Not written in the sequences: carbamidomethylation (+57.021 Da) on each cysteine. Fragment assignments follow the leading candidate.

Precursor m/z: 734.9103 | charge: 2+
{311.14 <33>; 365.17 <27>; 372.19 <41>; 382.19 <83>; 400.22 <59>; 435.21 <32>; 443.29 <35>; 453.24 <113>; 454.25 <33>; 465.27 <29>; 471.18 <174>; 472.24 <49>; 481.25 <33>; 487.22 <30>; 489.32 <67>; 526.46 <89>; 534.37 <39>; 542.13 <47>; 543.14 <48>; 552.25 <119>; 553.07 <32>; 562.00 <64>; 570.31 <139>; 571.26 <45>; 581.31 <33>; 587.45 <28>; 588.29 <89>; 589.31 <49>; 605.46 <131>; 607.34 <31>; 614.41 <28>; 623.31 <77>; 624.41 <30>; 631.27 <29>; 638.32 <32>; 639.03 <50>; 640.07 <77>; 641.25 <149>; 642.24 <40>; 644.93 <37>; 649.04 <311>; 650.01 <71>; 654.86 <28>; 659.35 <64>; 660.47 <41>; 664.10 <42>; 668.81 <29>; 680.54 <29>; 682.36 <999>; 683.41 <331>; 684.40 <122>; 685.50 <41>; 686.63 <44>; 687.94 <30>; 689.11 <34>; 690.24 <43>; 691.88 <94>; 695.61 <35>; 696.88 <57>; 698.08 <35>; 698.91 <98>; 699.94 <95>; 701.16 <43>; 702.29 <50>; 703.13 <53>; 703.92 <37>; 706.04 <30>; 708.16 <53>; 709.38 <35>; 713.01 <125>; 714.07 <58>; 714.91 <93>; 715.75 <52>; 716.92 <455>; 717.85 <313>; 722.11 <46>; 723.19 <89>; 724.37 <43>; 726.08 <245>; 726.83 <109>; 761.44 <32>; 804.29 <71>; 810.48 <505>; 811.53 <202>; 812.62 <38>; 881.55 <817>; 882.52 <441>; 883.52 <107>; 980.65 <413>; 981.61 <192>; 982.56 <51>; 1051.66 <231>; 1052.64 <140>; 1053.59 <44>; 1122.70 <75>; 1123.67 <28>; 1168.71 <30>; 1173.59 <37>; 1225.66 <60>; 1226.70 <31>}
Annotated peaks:
* 372.19 = y4
* 443.29 = y5
* 682.36 = y8
* 810.48 = y9
* 881.55 = y10
* 980.65 = y11
* 1051.66 = y12
* 526.46 = y12^2
* 1122.70 = y13
* 605.46 = y14^2
* 649.04 = y15^2
* 489.32 = b6
* 588.29 = b7
* 659.35 = b8
* 1168.71 = b14
* 1225.66 = b15
* 400.22 = b5-H2O
* 471.18 = b6-H2O
* 570.31 = b7-H2O
* 641.25 = b8-H2O
* 726.08 = p-H2O^2
* 571.26 = b7-H2O 13C
* 642.24 = b8-H2O 13C
* 683.41 = y8 13C
* 811.53 = y9 13C
* 882.52 = y10 13C
* 981.61 = y11 13C
* 1052.64 = y12 13C
* 1123.67 = y13 13C
* 1226.70 = b15 13C
Sequence: TASSAAVAKPAAAAGPK (0.99)
Modified residues: none
Formula: C63H109N19O21
Theoretical neutral mass: 1467.8045 Da
Explained intensity: 59%
Protein: BSD domain-containing protein (CHLRE_06g284000v5, A0A2K3DPU2)
Residues: 566-582
Protein's organism: Chlamydomonas reinhardtii
Measured neutral mass: 1467.806 Da

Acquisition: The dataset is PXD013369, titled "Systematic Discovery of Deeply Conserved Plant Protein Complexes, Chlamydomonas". Sample: Chlamydomonas reinhardtii. Conditions of this sample: run type: fraction series; material: whole cells; fraction: 50. The peptides result from digestion with trypsin. Which fragmentation method? CID. Low-resolution MS/MS; allow 0.5 m/z on fragment masses.